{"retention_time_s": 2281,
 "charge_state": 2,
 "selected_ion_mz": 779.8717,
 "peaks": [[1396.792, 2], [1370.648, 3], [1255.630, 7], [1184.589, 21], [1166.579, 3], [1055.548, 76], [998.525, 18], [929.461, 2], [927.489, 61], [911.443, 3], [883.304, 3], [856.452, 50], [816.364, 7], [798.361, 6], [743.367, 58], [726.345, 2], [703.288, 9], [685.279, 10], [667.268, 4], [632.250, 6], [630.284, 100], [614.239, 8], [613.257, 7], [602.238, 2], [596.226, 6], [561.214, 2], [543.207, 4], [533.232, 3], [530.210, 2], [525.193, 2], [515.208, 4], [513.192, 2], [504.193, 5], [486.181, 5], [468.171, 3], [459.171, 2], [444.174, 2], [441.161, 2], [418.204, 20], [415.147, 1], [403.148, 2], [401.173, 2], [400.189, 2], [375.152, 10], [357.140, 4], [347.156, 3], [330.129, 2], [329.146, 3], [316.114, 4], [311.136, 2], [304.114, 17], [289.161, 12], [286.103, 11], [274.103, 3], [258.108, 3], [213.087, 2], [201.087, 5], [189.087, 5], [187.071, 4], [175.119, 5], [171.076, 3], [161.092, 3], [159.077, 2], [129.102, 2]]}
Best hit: TSDAEGAALLPDENR
Assignment confidence: 0.99
Precursor mass error: +1.1 ppm | Share of listed intensity explained: 92% | Backbone bonds with an ion: 13 of 14 | Protein match: TATA-binding protein interacting (TIP20) domain-containing protein (SMACR_07972, A0A8S8ZMD9) | Position in protein: 709-723 | Residues the ladder does not order: T1-S2
Peak assignments:
175.119 → y1+
289.161 → y2+
418.204 → y3+
533.232 → y4+
630.284 → y5+
743.367 → y6+
856.452 → y7+
927.489 → y8+
998.525 → y9+
1055.548 → y10+
1184.589 → y11+
1255.630 → y12+
1370.648 → y13+
189.087 → b2+
304.114 → b3+
375.152 → b4+
504.193 → b5+
561.214 → b6+
632.250 → b7+
703.288 → b8+
929.461 → b10+
400.189 → y3-H2O+
401.173 → y3-NH3+
613.257 → y5-NH3+
726.345 → y6-NH3+
1166.579 → y11-H2O+
171.076 → b2-H2O+
286.103 → b3-H2O+
357.140 → b4-H2O+
486.181 → b5-H2O+
543.207 → b6-H2O+
614.239 → b7-H2O+
685.279 → b8-H2O+
798.361 → b9-H2O+
911.443 → b10-H2O+
161.092 → a2+
347.156 → a4+
159.077 → int(DA-CO)
187.071 → int(DA)
201.087 → int(AE)
213.087 → int(PD)
258.108 → int(AEG)
274.103 → int(SDA)
316.114 → int(DAE)
329.146 → int(AEGA)
403.148 → int(SDAE)

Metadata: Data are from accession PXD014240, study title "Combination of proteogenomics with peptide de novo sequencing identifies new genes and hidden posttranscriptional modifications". Organism(s): Sordaria macrospora. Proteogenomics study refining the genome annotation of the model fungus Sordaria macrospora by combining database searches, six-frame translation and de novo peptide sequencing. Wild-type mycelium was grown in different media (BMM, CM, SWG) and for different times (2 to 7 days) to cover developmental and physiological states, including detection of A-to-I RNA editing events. The sample: strain: R19027 (wild type); genotype: wild type; genome: PRJNA391581; material: mycelium; time: 7 days; medium: BMM liquid medium; method: trypsin digestion, pH 8. Protease for the digest: trypsin.